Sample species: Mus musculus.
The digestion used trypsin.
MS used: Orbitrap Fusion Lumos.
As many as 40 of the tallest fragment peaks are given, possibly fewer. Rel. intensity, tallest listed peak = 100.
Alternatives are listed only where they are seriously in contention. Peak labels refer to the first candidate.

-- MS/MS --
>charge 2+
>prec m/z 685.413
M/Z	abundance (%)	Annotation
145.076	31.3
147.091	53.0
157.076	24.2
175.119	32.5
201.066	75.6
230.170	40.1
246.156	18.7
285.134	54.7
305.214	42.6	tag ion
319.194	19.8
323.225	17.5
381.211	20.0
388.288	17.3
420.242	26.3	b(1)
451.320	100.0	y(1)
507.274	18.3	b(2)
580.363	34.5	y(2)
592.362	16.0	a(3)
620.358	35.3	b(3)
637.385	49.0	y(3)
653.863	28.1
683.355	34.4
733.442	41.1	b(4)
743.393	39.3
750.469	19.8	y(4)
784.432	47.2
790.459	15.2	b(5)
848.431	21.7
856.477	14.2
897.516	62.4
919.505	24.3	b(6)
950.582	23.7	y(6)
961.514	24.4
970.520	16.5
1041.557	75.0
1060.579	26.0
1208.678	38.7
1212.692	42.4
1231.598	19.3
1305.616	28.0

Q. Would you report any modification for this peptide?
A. Yes; a TMTpro tag on the N-terminus and a TMTpro tag on K7.

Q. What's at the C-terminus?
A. Lysine, K.

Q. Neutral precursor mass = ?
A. Applying (m/z − 1.00728) × 2 yields 1368.811 Da.

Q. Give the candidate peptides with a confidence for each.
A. (+304.21)-DSLLGEK(+304.21) (confident)

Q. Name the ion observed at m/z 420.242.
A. The ion observed at m/z 420.242 is b(1). It represents the first residue (D), charge 1+.

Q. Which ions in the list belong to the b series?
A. b1, b2, b3, b4, b5 and b6.

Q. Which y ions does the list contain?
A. y1, y2, y3, y4 and y6.

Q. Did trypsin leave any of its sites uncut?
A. Missed cleavages: none.